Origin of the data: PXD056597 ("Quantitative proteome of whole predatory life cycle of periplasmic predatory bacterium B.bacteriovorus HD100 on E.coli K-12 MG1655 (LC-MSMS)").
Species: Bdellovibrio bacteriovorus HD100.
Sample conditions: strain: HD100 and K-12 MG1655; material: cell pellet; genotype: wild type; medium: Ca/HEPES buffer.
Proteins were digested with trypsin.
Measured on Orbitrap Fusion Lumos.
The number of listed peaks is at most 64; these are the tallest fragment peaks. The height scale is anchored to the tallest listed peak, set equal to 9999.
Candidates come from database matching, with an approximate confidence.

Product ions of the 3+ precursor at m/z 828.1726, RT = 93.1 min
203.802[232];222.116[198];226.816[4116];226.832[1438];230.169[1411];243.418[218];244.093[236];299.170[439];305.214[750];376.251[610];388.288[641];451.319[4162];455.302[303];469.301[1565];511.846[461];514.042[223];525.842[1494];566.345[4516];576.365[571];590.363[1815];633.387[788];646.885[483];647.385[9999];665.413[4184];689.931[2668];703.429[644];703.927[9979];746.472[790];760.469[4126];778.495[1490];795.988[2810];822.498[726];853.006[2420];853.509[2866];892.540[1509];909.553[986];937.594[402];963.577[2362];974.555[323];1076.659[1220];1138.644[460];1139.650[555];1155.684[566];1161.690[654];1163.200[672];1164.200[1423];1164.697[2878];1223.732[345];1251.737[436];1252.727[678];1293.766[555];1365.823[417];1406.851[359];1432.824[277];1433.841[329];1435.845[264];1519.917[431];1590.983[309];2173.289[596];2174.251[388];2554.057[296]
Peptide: [+304.2071]-AK[+304.2071]EIENIIANLVDK[+304.2071]
Confidence: 99%
Other possibilities: none found
Modified residues: a TMTpro tag on the N-terminus, a TMTpro tag on K2 and a TMTpro tag on K14
Theoretical neutral mass: 2481.4988 Da
Precursor mass error: -1.1 ppm
Matched intensity: 70%
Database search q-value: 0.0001
Species: Bdellovibrio bacteriovorus
Precursor neutral mass: 2481.496 Da
Order not shown by the fragments: K2-E3
Explained peaks:
203.802[232] ?;222.116[198] ?;226.816[4116] ?;226.832[1438] ?;230.169[1411] ?;243.418[218] ?;244.093[236] internal-EN;299.170[439] internal-IAN;305.214[750] tag ion;376.251[610] b1;388.288[641] ?;451.319[4162] y1;455.302[303] ?;469.301[1565] b3++;511.846[461] ?;514.042[223] ?;525.842[1494] b4++;566.345[4516] y2;576.365[571] ?;590.363[1815] b5++;633.387[788] ?;646.885[483] ?;647.385[9999] b6++;665.413[4184] y3;689.931[2668] ?;703.429[644] ?;703.927[9979] b7++;746.472[790] ?;760.469[4126] b8++;778.495[1490] y4;795.988[2810] b9++;822.498[726] precursor-NH3+++;853.006[2420] b10++;853.509[2866] b10++ iso1;892.540[1509] y5;909.553[986] b11++;937.594[402] b3;963.577[2362] y6;974.555[323] ?;1076.659[1220] y7;1138.644[460] ?;1139.650[555] ?;1155.684[566] ?;1161.690[654] ?;1163.200[672] ?;1164.200[1423] ?;1164.697[2878] ?;1223.732[345] ?;1251.737[436] ?;1252.727[678] ?;1293.766[555] b6;1365.823[417] ?;1406.851[359] b7;1432.824[277] y10;1433.841[329] ?;1435.845[264] ?;1519.917[431] b8;1590.983[309] ?;2173.289[596] ?;2174.251[388] ?;2554.057[296] ?